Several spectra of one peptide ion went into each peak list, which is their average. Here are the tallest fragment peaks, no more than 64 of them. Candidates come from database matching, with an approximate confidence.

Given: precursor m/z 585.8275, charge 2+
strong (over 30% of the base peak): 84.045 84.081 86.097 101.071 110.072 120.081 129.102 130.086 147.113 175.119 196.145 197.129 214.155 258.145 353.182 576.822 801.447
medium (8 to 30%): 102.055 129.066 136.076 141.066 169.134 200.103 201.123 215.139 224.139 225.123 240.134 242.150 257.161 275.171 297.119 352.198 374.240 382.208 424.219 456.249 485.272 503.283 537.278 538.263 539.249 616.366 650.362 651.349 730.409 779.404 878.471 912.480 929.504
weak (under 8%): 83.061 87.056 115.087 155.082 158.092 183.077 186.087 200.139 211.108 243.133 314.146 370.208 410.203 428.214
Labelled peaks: immonium E-H2O at 84.045; immonium K-NH3 at 84.081; immonium L/I at 86.097; immonium N at 87.056; a1+ at 101.071; immonium E at 102.055; y1-H2O+ at 129.102; y1-NH3+ at 130.086; y1+ at 147.113; internal AN-CO at 158.092; internal AN at 186.087; internal QA at 200.103; a2+ at 214.155; internal IE-CO at 215.139; b2-H2O+ at 224.139; b2-NH3+ at 225.123; b2+ at 242.150; internal IE at 243.133; y2-H2O+ at 257.161; y2-NH3+ at 258.145; y2+ at 275.171; internal QAN at 314.146; b3-H2O+ at 352.198; b3-NH3+ at 353.182; b3+ at 370.208; y3+ at 374.240; b4-NH3+ at 424.219; internal ANIE at 428.214; y8-H2O++ at 456.249; y4-H2O+ at 485.272; y4+ at 503.283; b5-H2O+ at 537.278; b5-NH3+ at 538.263; prec-H2O++ at 576.822; y5+ at 616.366; b6-H2O+ at 650.362; b6-NH3+ at 651.349; y6+ at 730.409; b7-H2O+ at 779.404; y7+ at 801.447; b8-H2O+ at 878.471; y8-NH3+ at 912.480; y8+ at 929.504
Peptide: QLQANIEVQK
Conf.: confident, 99%
Modifications: none | Explained intensity: 76% | Taxon: Escherichia coli

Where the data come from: The sample was sourced from Escherichia coli. Fragmentation used: HCD.